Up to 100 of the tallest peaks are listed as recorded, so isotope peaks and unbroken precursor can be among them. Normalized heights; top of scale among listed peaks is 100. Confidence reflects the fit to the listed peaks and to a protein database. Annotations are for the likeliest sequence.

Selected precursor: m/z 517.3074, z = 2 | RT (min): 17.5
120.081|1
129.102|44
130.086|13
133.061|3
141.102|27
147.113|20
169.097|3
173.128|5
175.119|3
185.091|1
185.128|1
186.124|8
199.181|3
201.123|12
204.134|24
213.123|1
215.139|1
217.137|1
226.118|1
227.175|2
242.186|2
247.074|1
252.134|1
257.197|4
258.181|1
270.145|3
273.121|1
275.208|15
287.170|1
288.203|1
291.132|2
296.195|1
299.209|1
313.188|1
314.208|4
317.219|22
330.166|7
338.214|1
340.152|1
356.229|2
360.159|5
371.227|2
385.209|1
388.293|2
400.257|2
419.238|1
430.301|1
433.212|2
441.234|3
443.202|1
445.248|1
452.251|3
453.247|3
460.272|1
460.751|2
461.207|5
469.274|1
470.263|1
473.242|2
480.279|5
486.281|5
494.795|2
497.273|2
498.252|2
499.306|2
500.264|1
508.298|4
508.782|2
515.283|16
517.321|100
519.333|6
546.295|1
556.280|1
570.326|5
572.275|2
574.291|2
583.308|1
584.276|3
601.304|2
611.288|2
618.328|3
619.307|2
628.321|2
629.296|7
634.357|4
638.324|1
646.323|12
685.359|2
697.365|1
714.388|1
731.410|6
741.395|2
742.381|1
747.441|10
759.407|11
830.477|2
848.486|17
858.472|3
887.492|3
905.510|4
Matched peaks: 147.113 (y1), 275.208 (y2), 388.293 (y3), 519.333 (y4), 634.357 (y5), 747.441 (y6), 848.486 (y7), 287.170 (b2), 400.257 (b3), 515.283 (b4), 646.323 (b5), 759.407 (b6), 887.492 (b7), 129.102 (y1-H2O), 130.086 (y1-NH3), 257.197 (y2-H2O), 258.181 (y2-NH3), 830.477 (y7-H2O), 270.145 (b2-NH3), 497.273 (b4-H2O), 498.252 (b4-NH3), 628.321 (b5-H2O), 629.296 (b5-NH3), 741.395 (b6-H2O), 742.381 (b6-NH3), 618.328 (a5), 731.410 (a6), 508.298 (prec-H2O^2+), 330.166 (internal TLD), 360.159 (internal LDM), 461.207 (internal TLDM), 473.242 (internal LDMI)
Peptide candidates:
1) K[Carbamidomethyl]TLDMIKK - 0.80
2) [Carbamidomethyl]-KTLDMIKK - 0.10
The site of the modification is ambiguous.
Protein's organism: Mus musculus
Observed mass: 1032.600 Da

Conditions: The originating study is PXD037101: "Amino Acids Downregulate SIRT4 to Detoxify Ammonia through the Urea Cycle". Species of origin: Mus musculus. Sample conditions: material: liver; extract: carbamyl-lysine peptide immunoenrichment. Proteins were digested with trypsin. Instrument = Orbitrap Fusion Lumos; fragmentation = HCD.